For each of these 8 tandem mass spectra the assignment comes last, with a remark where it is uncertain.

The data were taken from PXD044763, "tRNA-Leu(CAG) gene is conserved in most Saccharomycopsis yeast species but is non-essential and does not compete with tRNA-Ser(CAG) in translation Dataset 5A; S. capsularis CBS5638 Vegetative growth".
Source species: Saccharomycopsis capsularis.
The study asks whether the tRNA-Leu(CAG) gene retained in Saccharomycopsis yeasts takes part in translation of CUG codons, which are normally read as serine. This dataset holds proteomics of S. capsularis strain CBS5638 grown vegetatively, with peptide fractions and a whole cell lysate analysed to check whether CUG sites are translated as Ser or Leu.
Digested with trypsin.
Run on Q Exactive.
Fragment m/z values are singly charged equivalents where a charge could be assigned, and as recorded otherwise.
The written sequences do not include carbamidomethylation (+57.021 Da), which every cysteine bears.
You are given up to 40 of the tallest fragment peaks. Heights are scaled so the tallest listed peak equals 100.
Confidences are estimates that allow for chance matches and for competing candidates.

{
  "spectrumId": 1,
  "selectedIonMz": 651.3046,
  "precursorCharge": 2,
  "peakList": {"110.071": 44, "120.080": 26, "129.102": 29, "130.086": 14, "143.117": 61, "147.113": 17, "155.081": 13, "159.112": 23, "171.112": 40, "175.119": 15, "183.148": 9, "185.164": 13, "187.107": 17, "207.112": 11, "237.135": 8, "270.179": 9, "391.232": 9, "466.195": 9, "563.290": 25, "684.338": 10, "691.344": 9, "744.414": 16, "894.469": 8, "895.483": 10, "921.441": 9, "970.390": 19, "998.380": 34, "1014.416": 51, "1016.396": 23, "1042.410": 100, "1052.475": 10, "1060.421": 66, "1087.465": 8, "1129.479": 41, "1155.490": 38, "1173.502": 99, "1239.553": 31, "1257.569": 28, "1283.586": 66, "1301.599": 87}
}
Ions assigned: no ion series assigned
Proposed peptide: no confident match

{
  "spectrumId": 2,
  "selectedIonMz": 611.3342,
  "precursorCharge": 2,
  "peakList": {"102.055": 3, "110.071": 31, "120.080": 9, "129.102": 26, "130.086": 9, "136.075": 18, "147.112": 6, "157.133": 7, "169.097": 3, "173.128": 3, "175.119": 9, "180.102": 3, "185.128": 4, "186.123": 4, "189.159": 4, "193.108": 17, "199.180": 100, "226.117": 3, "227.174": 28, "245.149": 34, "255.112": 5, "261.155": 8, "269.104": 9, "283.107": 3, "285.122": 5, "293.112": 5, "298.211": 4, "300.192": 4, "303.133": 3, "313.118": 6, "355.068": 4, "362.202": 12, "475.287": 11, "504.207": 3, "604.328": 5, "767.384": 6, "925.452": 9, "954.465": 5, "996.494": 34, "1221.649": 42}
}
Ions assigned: no ion series assigned
Proposed peptide: no peptide assigned

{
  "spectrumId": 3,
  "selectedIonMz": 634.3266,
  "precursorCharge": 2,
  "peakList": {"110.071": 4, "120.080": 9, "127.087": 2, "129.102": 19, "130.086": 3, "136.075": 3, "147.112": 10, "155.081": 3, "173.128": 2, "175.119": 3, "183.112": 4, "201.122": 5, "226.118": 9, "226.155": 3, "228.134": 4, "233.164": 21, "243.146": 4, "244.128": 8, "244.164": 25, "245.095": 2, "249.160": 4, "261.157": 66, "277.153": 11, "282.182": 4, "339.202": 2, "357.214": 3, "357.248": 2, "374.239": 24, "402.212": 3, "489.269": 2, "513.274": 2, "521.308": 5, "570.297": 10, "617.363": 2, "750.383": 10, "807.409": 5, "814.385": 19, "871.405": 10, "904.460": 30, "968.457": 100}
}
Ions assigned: no ion series assigned
Proposed peptide: no peptide assigned

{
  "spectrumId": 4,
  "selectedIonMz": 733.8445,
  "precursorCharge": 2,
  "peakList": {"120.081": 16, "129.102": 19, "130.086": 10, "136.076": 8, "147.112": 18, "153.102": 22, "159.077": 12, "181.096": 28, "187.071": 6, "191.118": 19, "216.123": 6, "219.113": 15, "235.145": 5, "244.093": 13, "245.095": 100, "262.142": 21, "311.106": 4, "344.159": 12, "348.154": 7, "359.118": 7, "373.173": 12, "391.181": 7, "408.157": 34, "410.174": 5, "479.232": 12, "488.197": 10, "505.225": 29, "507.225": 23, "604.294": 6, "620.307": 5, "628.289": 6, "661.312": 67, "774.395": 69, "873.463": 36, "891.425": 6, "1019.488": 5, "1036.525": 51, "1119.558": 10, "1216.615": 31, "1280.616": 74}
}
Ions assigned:
* 129.102 = y1-H2O
* 130.086 = y1-NH3
* 136.076 = imm Y
* 147.112 = y1
* 262.142 = y2
* 359.118 = int NED
* 373.173 = y3-H2O
* 391.181 = y3
* 488.197 = y4-NH3
* 505.225 = y4
* 604.294 = y5
* 661.312 = y6
* 891.425 = y8
Proposed peptide: DTPVYVMGVNEDK (0.99)
Cleavages seen: 7 of 12 | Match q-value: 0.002 | Residues whose order the peaks leave open: D1-Y5, V6-M7

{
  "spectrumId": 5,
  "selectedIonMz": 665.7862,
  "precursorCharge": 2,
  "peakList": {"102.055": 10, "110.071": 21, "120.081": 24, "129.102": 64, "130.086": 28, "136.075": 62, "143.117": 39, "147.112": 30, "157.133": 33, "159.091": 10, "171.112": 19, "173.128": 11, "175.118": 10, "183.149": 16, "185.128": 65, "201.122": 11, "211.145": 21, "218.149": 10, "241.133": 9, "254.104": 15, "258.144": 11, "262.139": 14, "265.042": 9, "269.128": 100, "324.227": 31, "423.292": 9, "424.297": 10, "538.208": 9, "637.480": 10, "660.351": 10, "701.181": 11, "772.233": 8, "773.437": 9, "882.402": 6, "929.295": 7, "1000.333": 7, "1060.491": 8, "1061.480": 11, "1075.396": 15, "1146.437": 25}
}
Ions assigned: no ion series assigned
Proposed peptide: unidentified

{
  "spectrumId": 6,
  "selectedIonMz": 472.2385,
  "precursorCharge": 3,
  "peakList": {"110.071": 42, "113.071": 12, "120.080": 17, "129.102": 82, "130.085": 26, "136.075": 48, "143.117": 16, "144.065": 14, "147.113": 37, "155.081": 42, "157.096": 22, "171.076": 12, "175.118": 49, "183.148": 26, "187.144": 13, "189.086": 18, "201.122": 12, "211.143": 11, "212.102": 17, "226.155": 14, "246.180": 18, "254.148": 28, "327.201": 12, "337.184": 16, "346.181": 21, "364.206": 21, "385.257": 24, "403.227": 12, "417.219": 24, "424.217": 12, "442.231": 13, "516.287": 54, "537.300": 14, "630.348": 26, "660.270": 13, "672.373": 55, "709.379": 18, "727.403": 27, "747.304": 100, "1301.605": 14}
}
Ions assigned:
* 110.071 = imm H
* 129.102 = y1-H2O
* 130.085 = y1-NH3
* 147.113 = y1
* 183.148 = a2
* 211.143 = b2
* 254.148 = int PGV
* 537.300 = b6-H2O
* 660.270 = y5
* 747.304 = y6
* 1301.605 = y12
Proposed peptide: LPGVTSISCDTHK (0.90)
Cleavages seen: 5 of 12 | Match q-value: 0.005 | Residues whose order the peaks leave open: G3-I7, C9-H12

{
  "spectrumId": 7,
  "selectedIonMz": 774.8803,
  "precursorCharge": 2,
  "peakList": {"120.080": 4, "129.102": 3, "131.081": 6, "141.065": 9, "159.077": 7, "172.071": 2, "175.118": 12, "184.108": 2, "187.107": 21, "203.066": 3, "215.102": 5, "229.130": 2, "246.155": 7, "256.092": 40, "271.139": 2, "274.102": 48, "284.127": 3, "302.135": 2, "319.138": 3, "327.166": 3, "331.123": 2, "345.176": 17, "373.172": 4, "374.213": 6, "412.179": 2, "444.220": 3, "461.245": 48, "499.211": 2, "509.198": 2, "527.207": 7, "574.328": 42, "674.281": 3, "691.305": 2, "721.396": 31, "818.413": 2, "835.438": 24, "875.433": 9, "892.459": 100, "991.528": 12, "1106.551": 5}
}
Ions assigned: no ion series assigned
Proposed peptide: unidentified

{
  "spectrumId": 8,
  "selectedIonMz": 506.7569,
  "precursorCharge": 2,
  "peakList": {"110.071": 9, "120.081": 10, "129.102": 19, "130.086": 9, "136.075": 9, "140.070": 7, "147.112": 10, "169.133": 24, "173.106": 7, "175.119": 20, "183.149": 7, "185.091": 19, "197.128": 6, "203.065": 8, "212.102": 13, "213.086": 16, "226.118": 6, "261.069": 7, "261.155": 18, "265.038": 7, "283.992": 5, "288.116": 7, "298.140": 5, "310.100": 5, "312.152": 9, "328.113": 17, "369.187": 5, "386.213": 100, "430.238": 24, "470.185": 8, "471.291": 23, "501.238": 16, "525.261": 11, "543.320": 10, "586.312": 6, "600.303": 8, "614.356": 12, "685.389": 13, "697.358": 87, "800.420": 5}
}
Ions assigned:
* 175.119 = y1
* 185.091 = a2
* 213.086 = b2
* 310.100 = b3-H2O
* 328.113 = b3
* 430.238 = y4
* 470.185 = b5
* 543.320 = y5
* 614.356 = y6
* 685.389 = y7
* 800.420 = y8
Proposed peptide: DPDAAIPSAR (0.95)
Cleavages seen: 6 of 9 | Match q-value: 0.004 | Residues whose order the peaks leave open: D1-P2, P7-A9